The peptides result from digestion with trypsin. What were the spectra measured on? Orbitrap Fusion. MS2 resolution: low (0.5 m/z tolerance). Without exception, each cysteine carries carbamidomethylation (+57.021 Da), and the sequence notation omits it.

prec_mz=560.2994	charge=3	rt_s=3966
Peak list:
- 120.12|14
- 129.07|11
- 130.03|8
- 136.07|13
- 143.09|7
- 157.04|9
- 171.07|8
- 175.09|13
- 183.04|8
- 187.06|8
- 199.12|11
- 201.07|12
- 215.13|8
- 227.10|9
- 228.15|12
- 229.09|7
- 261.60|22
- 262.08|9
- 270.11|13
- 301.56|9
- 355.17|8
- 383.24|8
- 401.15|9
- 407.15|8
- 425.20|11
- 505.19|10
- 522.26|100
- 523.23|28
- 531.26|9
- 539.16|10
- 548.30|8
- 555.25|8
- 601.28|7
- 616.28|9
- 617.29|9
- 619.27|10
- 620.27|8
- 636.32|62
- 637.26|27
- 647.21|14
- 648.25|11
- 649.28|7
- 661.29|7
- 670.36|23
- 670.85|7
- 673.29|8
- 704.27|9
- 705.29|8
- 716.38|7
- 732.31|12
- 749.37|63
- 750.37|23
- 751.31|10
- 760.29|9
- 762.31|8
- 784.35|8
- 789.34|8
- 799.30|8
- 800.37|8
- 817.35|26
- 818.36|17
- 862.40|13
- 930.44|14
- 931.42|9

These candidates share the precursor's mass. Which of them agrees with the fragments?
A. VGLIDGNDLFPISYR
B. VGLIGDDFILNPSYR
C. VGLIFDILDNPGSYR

Result: B, VGLIGDDFILNPSYR.

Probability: 99%
Peak assignments:
imm F: 120.12
a2: 129.07
imm Y: 136.07
b2: 157.04
y1: 175.09
y4(2+): 261.60
b3: 270.11
b4: 383.24
y3-H2O: 407.15
y3: 425.20
y4-NH3 or y8(2+): 505.19
y4: 522.26
y4 13C: 523.23
b6: 555.25
y5: 636.32
y5 13C: 637.26
b7: 670.36
y6-NH3: 732.31
y6: 749.37
y6 13C: 750.37
b8: 817.35
b8 13C: 818.36
y7: 862.40
b9: 930.44
b9 13C: 931.42